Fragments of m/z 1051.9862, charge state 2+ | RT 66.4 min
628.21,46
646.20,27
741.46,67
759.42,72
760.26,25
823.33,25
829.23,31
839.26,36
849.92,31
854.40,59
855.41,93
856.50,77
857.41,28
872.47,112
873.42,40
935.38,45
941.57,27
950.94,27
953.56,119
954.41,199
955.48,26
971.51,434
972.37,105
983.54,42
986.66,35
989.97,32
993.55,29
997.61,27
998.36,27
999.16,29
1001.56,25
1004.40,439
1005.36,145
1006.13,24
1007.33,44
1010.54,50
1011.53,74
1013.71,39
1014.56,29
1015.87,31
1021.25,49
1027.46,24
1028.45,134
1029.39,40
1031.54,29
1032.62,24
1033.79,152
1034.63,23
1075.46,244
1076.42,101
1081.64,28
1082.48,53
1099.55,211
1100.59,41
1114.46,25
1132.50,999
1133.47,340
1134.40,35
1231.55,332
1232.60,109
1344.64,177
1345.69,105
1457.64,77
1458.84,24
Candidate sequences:
#1 DSNTDILLVGAPM(ox)YM(diox)GTEK [tentative, 40%]
Measured neutral mass: 2101.958 Da
Labelled peaks:
628.21,46 = b6-H2O
646.20,27 = b6
741.46,67 = b7-H2O
759.42,72 = b7
760.26,25 = ?
823.33,25 = ?
829.23,31 = ?
839.26,36 = ?
849.92,31 = ?
854.40,59 = b8-H2O
855.41,93 = b8-NH3
856.50,77 = ?
857.41,28 = ?
872.47,112 = b8
873.42,40 = b8 iso1
935.38,45 = ?
941.57,27 = ?
950.94,27 = y17²⁺
953.56,119 = b9-H2O
954.41,199 = b9-NH3
955.48,26 = b9-NH3 iso1
971.51,434 = b9
972.37,105 = b9 iso1
983.54,42 = ?
986.66,35 = ?
989.97,32 = ?
993.55,29 = ?
997.61,27 = ?
998.36,27 = ?
999.16,29 = ?
1001.56,25 = ?
1004.40,439 = y8
1005.36,145 = y8 iso1
1006.13,24 = ?
1007.33,44 = ?
1010.54,50 = b10-H2O
1011.53,74 = b10-NH3
1013.71,39 = ?
1014.56,29 = ?
1015.87,31 = ?
1021.25,49 = ?
1027.46,24 = ?
1028.45,134 = b10
1029.39,40 = b10 iso1
1031.54,29 = ?
1032.62,24 = ?
1033.79,152 = ?
1034.63,23 = ?
1075.46,244 = y9
1076.42,101 = y9 iso1
1081.64,28 = b11-H2O
1082.48,53 = b11-NH3
1099.55,211 = b11
1100.59,41 = b11 iso1
1114.46,25 = y10-H2O
1132.50,999 = y10
1133.47,340 = y10 iso1
1134.40,35 = ?
1231.55,332 = y11
1232.60,109 = y11 iso1
1344.64,177 = y12
1345.69,105 = y12 iso1
1457.64,77 = y13
1458.84,24 = y13 iso1

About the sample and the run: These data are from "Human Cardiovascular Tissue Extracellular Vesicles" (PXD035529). The sample: organism: Homo sapiens; material: aortic valve tissue extracellular vesicles. The digest was prepared with trypsin. Note that the data were acquired on Orbitrap Fusion Lumos with CID fragmentation. Expect fragment mass errors of up to 0.5 m/z.